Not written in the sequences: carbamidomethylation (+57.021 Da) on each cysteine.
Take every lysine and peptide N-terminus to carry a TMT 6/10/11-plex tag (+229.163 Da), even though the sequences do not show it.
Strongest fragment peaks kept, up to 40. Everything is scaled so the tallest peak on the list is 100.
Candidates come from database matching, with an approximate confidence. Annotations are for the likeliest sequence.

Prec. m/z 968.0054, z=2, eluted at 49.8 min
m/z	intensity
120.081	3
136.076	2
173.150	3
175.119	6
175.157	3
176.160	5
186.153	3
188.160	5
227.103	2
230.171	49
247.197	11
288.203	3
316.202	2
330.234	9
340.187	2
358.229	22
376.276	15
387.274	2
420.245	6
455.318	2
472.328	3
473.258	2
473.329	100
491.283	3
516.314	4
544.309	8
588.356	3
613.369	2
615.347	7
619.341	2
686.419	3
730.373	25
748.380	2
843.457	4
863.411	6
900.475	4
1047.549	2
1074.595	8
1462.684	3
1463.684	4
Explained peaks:
376.28: y1
473.33: y2
588.36: y3
358.23: b1
544.31: b2
615.35: b3
730.37: b4
843.46: b5
900.48: b6
1047.55: b7
1462.68: b11
455.32: y2-H2O
330.23: a1
516.31: a2
120.08: imm(F)
230.17: tag ion
1463.68: b11 iso1
Best hit: QWADIGFQGDDPK
Reliability: 99%
Also possible: none
Monoisotopic mass: 1933.9940 Da; Intensity explained: 76%; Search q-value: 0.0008; Observed mass: 1933.996 Da

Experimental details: Sampled organism(s): Mus musculus. The sample: strain: C57BL/6 background; material: tibialis anterior muscle; health: mixed: healthy and Duchenne muscular dystrophy models; multiplexed genotypes: wild type, mdx, mdx52 (3 mice each); fraction: IEF fraction 14. Digestion: trypsin. The instrument was Q Exactive, and the fragmentation method was HCD.